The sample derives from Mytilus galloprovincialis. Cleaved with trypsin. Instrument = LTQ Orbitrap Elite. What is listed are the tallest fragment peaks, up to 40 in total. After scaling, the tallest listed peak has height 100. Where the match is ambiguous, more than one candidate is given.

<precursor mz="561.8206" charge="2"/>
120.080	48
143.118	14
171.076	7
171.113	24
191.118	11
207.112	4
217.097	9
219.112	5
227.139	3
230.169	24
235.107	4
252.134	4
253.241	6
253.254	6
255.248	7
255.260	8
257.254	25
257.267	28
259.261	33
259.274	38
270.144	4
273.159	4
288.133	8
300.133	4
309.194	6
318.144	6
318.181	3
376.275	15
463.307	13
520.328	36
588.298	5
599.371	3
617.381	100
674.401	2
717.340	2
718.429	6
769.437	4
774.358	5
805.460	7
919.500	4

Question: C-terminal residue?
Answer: Lysine [K].

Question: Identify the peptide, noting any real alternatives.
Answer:
#1 VAFSTPGSK(tmt) (near certain)

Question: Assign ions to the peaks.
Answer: y4 (617.381); immonium F (120.080); y3 (520.328); tag ion (230.169); b2 (171.113); y1 (376.275); a2 (143.118); y2 (463.307); internal-AF-CO (191.118); internal-FS-H2O (217.097); y6 (805.460); y5 (718.429); y4++ (309.194); internal-AF (219.112); internal-FS (235.107); internal-FS-CO (207.112); y4-H2O (599.371); b3 (318.181)

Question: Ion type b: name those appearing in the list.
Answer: b2 and b3.

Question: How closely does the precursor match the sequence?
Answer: Calculated m/z: 561.8215; error: -1.5 ppm.

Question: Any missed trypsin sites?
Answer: None were missed.